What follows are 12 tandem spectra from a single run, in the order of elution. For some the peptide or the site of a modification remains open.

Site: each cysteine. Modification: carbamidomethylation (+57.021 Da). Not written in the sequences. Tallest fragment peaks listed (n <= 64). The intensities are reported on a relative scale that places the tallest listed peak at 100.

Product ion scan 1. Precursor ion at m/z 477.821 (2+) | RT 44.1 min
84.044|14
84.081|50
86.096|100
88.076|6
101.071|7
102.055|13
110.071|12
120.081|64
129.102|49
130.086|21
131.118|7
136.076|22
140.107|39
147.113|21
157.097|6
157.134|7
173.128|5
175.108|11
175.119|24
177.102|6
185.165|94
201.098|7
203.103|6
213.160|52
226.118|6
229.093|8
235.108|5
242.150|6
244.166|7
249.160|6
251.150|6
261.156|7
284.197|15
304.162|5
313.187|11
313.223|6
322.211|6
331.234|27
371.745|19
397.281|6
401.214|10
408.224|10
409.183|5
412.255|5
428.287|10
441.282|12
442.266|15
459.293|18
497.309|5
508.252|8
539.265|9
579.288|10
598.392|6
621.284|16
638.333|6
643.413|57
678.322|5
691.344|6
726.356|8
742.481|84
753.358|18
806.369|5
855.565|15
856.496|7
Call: VIVATPKVK
Probability: 55%
Alternative assignments: n/a
Peak labels: 147.113 y1; 643.413 y6; 322.211 y6++; 742.481 y7; 371.745 y7++; 855.565 y8; 428.287 y8++; 213.160 b2; 129.102 y1-H2O; 130.086 y1-NH3; 185.165 a2; 284.197 internal-IVA; 84.081 imm(K-NH3); 86.096 imm(L/I)
Probably mixed in: TTDVMFGGK/2 at m/z 478.23, with 203.103 b2; 261.156 y3; 408.224 y4; 539.265 y5; 638.333 y6; 753.358 y7

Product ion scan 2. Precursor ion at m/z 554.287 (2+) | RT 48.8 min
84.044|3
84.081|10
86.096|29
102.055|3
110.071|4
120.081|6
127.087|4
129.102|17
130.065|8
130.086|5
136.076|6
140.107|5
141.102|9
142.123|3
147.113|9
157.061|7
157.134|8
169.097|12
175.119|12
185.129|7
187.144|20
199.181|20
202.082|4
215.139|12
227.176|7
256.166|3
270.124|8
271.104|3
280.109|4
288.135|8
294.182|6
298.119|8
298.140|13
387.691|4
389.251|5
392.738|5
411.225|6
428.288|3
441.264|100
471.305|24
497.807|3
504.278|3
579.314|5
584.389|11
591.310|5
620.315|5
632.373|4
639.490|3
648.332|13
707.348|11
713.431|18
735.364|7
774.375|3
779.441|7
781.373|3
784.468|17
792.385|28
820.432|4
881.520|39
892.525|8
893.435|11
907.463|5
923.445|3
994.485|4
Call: LTNAEGVEFK
Probability: 80%
Alternative assignments: n/a
Peak labels: 147.113 y1; 294.182 y2; 579.314 y5; 893.435 y8; 994.485 y9; 215.139 b2; 129.102 y1-H2O; 130.086 y1-NH3; 504.278 y4-H2O; 187.144 a2; 84.044 imm(E-H2O); 84.081 imm(K-NH3); 86.096 imm(L/I); 102.055 imm(E); 120.081 imm(F)
Probably mixed in: EWGSGSDTLR/2 at m/z 554.26, with 175.119 y1; 389.251 y3; 591.310 y5; 648.332 y6; 735.364 y7; 792.385 y8

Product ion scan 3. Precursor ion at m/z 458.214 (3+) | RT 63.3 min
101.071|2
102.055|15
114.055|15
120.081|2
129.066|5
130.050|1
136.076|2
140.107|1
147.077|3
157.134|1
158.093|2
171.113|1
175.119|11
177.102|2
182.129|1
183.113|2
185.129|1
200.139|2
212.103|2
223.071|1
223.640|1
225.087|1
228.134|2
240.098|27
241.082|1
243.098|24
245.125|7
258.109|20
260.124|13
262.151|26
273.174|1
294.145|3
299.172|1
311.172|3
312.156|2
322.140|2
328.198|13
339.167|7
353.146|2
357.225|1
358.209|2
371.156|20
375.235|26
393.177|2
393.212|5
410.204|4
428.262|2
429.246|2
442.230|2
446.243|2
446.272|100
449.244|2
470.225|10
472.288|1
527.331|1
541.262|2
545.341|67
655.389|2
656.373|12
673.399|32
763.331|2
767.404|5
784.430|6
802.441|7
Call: unassigned

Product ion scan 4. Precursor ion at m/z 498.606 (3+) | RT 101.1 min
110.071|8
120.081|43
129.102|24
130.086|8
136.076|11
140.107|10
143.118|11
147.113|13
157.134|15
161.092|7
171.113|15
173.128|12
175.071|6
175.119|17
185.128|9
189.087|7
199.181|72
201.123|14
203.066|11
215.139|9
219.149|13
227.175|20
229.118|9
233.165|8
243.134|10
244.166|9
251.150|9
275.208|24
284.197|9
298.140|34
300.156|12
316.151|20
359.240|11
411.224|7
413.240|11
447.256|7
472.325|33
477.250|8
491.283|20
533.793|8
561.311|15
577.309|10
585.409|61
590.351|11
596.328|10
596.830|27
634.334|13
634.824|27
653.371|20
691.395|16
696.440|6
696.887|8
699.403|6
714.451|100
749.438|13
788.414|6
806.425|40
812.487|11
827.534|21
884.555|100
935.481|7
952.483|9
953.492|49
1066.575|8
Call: no reliable match

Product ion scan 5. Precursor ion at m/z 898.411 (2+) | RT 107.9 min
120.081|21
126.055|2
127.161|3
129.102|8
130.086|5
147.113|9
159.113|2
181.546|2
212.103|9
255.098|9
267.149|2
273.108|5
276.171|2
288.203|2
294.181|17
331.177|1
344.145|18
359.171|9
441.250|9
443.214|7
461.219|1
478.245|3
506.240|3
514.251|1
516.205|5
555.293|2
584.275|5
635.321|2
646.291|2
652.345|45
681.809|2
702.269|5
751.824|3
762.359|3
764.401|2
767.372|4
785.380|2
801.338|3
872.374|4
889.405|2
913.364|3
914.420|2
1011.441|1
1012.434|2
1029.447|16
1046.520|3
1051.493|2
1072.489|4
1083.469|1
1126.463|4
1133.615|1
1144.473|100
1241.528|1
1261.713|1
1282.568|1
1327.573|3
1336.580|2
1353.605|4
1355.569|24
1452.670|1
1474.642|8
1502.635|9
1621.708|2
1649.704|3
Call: unknown

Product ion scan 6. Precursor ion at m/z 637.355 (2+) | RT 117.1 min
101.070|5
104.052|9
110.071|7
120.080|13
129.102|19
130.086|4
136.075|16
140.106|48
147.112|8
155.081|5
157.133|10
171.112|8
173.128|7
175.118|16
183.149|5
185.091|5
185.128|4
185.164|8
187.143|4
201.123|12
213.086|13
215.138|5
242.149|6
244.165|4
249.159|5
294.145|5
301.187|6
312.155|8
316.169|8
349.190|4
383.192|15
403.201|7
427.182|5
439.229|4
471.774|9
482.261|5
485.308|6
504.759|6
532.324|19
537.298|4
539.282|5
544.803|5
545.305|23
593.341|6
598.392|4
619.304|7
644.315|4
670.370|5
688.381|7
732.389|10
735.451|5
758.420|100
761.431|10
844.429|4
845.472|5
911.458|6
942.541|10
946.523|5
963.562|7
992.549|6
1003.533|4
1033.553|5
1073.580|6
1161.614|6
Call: none found

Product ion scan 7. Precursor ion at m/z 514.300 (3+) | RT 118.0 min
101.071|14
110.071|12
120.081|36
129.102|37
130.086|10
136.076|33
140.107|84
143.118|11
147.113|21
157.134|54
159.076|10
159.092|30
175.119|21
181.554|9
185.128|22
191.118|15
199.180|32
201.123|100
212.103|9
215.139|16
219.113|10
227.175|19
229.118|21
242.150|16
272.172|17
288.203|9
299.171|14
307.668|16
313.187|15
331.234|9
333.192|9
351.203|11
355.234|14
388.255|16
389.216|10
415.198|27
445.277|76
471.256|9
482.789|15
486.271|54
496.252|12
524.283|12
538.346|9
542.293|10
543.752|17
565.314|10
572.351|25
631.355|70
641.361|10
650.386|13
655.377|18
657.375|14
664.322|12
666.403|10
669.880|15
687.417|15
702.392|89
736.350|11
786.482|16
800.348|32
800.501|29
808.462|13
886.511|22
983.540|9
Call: not identified

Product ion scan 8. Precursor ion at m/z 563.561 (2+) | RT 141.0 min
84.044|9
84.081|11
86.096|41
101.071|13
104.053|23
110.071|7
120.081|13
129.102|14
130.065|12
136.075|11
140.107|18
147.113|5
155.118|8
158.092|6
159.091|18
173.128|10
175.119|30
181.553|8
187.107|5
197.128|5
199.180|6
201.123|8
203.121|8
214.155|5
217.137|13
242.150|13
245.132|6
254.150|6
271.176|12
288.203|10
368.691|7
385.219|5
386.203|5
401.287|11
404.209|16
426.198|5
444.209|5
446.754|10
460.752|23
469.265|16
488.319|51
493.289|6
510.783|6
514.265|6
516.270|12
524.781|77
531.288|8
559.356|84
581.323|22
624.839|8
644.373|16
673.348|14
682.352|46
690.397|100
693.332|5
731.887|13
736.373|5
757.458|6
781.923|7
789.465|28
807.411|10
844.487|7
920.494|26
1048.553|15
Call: none found

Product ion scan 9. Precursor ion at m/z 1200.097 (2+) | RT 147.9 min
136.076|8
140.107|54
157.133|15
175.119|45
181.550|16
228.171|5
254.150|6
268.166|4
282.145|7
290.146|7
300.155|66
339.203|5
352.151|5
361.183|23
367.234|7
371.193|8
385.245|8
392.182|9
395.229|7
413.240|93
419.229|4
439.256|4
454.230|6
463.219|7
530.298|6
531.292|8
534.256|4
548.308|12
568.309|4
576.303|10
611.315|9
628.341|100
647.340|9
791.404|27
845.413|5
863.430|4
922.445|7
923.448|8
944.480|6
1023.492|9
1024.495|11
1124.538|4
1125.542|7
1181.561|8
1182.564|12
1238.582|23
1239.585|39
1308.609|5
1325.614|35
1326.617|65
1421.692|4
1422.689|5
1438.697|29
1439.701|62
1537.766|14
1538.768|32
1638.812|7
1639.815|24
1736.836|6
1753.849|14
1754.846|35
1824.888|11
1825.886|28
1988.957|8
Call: no confident match

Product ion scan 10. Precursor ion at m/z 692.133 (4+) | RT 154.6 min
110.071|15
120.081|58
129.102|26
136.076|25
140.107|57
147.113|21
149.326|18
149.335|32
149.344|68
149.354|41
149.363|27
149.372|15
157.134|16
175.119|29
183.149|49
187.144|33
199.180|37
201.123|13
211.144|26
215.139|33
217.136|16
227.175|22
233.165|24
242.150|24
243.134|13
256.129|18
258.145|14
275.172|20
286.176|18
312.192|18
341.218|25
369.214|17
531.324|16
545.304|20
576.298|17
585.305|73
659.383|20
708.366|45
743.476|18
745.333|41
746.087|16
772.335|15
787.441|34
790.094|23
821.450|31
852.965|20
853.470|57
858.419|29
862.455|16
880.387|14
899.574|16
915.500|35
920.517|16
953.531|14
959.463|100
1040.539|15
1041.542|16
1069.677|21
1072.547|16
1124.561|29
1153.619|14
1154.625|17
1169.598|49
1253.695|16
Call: unidentified
Part of the spectrum fits: LTPITIFMEYR/2 at m/z 692.37, with 175.119 y1; 215.139 b2; 312.192 b3; 745.333 y5; 858.419 y6; 959.463 y7; 1072.547 y8; 1169.598 y9

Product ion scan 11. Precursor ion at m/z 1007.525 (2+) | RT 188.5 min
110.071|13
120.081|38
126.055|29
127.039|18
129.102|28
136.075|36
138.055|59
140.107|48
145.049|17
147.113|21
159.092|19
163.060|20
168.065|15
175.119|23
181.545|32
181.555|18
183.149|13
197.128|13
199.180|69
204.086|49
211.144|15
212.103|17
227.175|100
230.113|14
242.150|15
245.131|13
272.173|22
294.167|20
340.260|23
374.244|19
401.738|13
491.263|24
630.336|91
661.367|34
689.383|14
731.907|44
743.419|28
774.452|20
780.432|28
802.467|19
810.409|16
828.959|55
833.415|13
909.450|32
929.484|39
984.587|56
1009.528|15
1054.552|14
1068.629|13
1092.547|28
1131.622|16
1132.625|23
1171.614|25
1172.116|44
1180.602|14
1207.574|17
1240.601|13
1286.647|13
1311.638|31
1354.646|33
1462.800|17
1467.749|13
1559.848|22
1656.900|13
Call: unidentified

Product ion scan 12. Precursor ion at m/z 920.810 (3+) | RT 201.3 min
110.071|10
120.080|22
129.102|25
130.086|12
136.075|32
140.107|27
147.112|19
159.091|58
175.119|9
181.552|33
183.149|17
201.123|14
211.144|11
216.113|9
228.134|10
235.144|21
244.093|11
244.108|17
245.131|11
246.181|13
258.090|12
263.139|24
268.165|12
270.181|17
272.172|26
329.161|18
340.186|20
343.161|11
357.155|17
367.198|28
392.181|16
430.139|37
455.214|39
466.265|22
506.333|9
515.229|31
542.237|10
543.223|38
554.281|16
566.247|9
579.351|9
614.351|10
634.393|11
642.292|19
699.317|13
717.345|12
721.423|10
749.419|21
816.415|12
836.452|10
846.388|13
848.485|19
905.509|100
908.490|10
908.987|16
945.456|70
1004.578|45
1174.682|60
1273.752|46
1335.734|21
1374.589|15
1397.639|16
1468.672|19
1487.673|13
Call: not identified

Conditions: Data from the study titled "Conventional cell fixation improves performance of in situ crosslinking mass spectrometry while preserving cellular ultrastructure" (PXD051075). The study's record names Escherichia coli and Homo sapiens. Protease: trypsin. Acquisition details: instrument Orbitrap Eclipse, fragmentation HCD.